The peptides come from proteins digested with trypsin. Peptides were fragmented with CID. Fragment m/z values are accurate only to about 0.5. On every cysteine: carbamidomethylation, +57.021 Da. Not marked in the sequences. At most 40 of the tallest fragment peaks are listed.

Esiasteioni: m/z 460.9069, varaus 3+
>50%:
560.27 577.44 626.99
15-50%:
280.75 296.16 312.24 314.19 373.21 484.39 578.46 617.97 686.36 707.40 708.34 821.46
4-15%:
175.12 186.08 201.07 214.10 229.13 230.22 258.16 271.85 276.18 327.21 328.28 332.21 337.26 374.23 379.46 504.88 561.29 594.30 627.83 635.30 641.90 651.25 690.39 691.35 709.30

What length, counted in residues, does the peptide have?
11 residues long.

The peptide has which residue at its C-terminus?
Arginine, written R.

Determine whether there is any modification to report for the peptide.
No, none to report.

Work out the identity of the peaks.
| m/z | ion |
|---|---|
| 175.12 | y1 +R |
| 312.24 | y2 +H |
| 560.27 | y4 +TF |
| 280.75 | y4++ |
| 337.26 | y5++ +L |
| 504.88 | y8++ +YDG |
| 626.99 | y10++ +PF |
| 373.21 | b3 +KPF |
| 651.25 | b5 +YD |
| 821.46 | b7 +GL |
| 617.97 | y10-H2O++ |
| 690.39 | b6-H2O |
| 691.35 | b6-NH3 |
| 374.23 | b3 isotope |
| 561.29 | y4 isotope |

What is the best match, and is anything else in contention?
* KPFYDGLTFHR, secure, 99%

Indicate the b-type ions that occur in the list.
b3, b5 and b7.